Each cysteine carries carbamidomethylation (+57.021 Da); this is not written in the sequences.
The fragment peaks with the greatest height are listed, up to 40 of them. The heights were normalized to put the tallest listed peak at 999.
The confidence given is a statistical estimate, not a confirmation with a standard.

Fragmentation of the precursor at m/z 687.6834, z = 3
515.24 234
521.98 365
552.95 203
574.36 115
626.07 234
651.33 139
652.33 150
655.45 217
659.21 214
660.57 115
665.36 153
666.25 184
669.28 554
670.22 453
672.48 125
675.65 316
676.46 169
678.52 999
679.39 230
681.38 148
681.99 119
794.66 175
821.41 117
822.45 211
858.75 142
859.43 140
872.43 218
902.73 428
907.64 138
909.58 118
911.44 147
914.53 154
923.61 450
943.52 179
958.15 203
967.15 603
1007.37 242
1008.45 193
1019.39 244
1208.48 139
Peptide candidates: {"SKEEETSIDVAGKPNEVTK": "secure, 99%"}
Chemical formula: C86H145N23O35
Monoisotopic mass: 2060.0273 Da
Error: +0.5 ppm
Explained intensity: 23%
Precursor neutral mass: 2060.028 Da
Peptide ends: one end was not made by the enzyme
Peak assignments:
521.98 y10(2+)
681.99 precursor-18(3+)
794.66 y15(2+)
858.75 y16(2+)
872.43 y8
907.64 b17(2+)
923.61 y17(2+)
943.52 y9
958.15 b18(2+)
1019.39 b9

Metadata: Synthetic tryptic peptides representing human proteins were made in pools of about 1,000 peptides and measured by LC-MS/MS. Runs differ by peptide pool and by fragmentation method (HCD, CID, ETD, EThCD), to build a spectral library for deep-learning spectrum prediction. Conditions of this sample: run type: standard; material: synthetic tryptic peptide pool. Instrument: Orbitrap Fusion ETD (fragmentation by CID). Low-resolution MS/MS; allow 0.5 m/z on fragment masses. These are synthetic peptides, not a digest.